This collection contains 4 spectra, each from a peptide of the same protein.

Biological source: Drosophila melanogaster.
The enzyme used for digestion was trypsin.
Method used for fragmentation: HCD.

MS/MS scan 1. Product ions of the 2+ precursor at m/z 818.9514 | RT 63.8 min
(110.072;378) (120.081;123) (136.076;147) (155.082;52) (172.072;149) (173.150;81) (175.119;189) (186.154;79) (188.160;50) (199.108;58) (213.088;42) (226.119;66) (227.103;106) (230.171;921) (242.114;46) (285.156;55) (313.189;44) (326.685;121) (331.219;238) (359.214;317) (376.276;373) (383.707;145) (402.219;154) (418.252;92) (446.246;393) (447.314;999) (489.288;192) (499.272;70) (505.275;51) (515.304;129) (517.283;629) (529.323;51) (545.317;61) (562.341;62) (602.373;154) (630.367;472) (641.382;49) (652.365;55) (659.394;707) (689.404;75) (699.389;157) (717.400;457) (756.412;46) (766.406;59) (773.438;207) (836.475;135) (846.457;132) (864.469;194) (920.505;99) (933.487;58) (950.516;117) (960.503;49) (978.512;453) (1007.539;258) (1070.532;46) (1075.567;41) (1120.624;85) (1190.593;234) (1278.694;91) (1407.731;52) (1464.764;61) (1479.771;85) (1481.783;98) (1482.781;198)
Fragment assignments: {"120.081": "F immonium", "213.088": "internal PD", "230.171": "whole tag", "331.219": "a1", "359.214": "b1", "376.276": "y1", "418.252": "a2", "446.246": "b2", "447.314": "y2", "489.288": "a3", "499.272": "b3-H2O", "517.283": "b3", "545.317": "y3-NH3", "562.341": "y3", "602.373": "a4", "630.367": "b4", "641.382": "y4-H2O", "659.394": "y4", "689.404": "a5", "699.389": "b5-H2O", "717.400": "b5", "756.412": "y5-NH3", "773.438": "y5", "836.475": "a6", "846.457": "b6-H2O", "864.469": "b6", "920.505": "y6", "950.516": "a7", "960.503": "b7-H2O", "978.512": "b7", "1007.539": "y7", "1075.567": "b8", "1120.624": "y8", "1190.593": "b9", "1278.694": "y10"}
ID: [+229.1629]-ESALSFNPDAK[+229.1629] (0.99)

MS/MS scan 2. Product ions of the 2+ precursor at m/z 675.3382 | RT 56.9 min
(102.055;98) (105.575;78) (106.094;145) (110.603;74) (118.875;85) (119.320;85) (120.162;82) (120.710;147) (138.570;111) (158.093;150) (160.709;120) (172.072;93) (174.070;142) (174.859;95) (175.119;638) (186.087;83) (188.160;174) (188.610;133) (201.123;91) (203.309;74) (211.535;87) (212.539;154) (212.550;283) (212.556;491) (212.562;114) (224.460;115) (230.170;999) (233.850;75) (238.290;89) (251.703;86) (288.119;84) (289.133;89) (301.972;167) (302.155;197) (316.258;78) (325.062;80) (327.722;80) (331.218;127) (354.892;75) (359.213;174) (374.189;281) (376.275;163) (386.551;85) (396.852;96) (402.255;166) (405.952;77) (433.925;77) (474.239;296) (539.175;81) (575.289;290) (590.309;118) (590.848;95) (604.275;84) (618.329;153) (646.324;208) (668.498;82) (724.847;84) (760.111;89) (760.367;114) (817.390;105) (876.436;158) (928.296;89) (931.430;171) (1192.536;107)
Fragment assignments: {"102.055": "E immonium", "158.093": "y1-NH3", "175.119": "y1", "230.170": "whole tag", "288.119": "internal DTA", "289.133": "y2-NH3", "331.218": "a1", "359.213": "b1", "474.239": "b2", "575.289": "b3", "590.309": "y5", "618.329": "a4", "646.324": "b4", "760.367": "b5", "817.390": "b6", "876.436": "y8", "931.430": "b7"}
ID: [+229.1629]-EDTANGNIMR (0.99)

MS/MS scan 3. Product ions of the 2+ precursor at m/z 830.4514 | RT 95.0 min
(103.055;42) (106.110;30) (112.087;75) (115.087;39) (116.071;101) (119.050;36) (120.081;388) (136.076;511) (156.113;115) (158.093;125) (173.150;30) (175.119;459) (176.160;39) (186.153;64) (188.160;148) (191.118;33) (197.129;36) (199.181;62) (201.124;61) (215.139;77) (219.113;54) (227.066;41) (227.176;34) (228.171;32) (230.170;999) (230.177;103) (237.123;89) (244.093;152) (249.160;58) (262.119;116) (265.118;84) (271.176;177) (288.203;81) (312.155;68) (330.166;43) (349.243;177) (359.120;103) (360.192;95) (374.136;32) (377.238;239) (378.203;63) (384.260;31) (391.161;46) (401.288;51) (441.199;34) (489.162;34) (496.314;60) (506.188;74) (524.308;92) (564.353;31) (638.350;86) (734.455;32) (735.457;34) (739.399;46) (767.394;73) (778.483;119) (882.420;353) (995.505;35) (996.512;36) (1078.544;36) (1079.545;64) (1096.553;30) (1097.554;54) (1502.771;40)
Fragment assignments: {"112.087": "R-NH3 immonium", "120.081": "F immonium", "136.076": "Y immonium", "158.093": "y1-NH3", "175.119": "y1", "197.129": "internal IT-H2O", "199.181": "internal LL-CO", "215.139": "internal IT", "227.176": "internal LL", "230.170": "whole tag", "237.123": "internal TY-CO", "244.093": "internal NE", "262.119": "internal FN", "265.118": "internal TY", "271.176": "y2-NH3", "288.203": "y2", "312.155": "internal DIT-H2O", "330.166": "internal DIT", "349.243": "a1", "359.120": "internal NED", "360.192": "internal ITY-H2O", "377.238": "b1", "378.203": "internal ITY", "384.260": "y3-NH3", "391.161": "internal FNE", "401.288": "y3", "496.314": "a2", "506.188": "internal FNED", "524.308": "b2", "564.353": "y4", "638.350": "b3", "739.399": "a4", "767.394": "b4", "778.483": "y6", "882.420": "b5", "995.505": "b6", "996.512": "b6 isotope", "1078.544": "b7-H2O", "1096.553": "b7"}
ID: [+229.1629]-FFNEDITYLLR (0.99)

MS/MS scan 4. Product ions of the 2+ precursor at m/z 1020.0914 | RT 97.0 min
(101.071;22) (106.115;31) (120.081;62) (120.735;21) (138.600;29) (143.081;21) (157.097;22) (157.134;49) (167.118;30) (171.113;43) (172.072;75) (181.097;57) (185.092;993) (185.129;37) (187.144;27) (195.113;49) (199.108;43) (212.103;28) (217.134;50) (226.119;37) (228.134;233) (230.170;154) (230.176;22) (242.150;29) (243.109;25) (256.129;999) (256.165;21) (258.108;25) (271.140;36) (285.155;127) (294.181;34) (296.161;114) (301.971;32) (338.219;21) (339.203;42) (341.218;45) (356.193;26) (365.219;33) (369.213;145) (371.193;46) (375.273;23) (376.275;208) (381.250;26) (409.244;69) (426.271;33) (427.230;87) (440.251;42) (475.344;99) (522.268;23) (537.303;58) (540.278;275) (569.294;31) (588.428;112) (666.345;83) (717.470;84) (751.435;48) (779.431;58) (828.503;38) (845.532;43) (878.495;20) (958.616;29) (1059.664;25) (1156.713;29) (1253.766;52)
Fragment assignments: {"101.071": "Q immonium", "120.081": "F immonium", "143.081": "internal AA", "157.097": "a2", "157.134": "internal AI-CO", "167.118": "internal PP-CO", "171.113": "internal PT-CO", "172.072": "internal NG", "181.097": "internal PT-H2O", "185.092": "b2", "185.129": "internal AI", "195.113": "internal PP", "199.108": "internal PT", "228.134": "a3", "230.170": "whole tag", "242.150": "internal LQ", "256.129": "b3", "256.165": "internal AAI", "258.108": "internal QE", "271.140": "internal NGV", "285.155": "internal ING", "296.161": "internal PPT", "341.218": "a4", "356.193": "internal AING", "369.213": "b4", "371.193": "internal LQE", "376.275": "y1", "409.244": "internal PPTL", "440.251": "internal PTLQ", "475.344": "y2", "522.268": "b6-H2O", "537.303": "internal PPTLQ", "540.278": "b6", "569.294": "internal PTLQE", "588.428": "y3", "666.345": "internal PPTLQE", "717.470": "y4", "828.503": "y5-NH3", "845.532": "y5", "958.616": "y6", "1059.664": "y7", "1156.713": "y8", "1253.766": "y9"}
ID: [+42.0106]-AAAINGVFPPTLQELVK[+229.1629] (0.99)

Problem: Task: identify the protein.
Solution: SUMO-activating enzyme subunit (Uba2, Q7KJV6).

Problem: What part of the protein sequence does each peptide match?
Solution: AAAINGVFPPTLQELVK (2-18), ESALSFNPDAK (80-90), EDTANGNIMR (248-257), FFNEDITYLLR (278-288).

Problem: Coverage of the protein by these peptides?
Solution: In residues: 49 of 700, or 7%.